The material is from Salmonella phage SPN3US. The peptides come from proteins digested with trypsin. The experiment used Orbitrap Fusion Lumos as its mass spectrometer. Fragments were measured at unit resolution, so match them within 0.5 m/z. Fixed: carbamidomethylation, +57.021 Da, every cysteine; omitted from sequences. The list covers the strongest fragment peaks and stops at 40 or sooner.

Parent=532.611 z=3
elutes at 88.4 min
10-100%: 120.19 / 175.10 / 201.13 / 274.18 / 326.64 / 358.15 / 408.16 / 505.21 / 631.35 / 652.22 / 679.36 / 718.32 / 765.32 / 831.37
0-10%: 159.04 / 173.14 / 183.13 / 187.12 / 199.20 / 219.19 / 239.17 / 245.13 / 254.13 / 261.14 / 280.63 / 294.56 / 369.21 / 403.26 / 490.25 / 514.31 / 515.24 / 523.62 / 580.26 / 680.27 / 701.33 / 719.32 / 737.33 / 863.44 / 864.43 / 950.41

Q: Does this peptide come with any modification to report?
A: Yes, it has oxidation on M2 and oxidation on M5.

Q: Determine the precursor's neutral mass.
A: 1594.811 Da, obtained as 3 × (m/z − 1.00728).

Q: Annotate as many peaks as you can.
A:
175.10 y1
274.18 y2
403.26 y3
631.35 y5
718.32 y6
831.37 y7
261.14 b2
408.16 b3
505.21 b4
652.22 b5
326.64 b5^2+
765.32 b6
514.31 y4-18
701.33 y6-17
120.19 F immonium
719.32 y6 M+1

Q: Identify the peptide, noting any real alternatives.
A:
- IM(+15.99)FPM(+15.99)IISVEEVR	99%

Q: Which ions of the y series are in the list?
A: y1, y2, y3, y5, y6 and y7.

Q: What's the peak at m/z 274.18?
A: For m/z 274.18, the assignment is y2: the last 2 residues (VR), charge 1+.

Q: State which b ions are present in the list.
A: b2, b3, b4, b5 and b6.

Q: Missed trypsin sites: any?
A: Missed cleavages: none.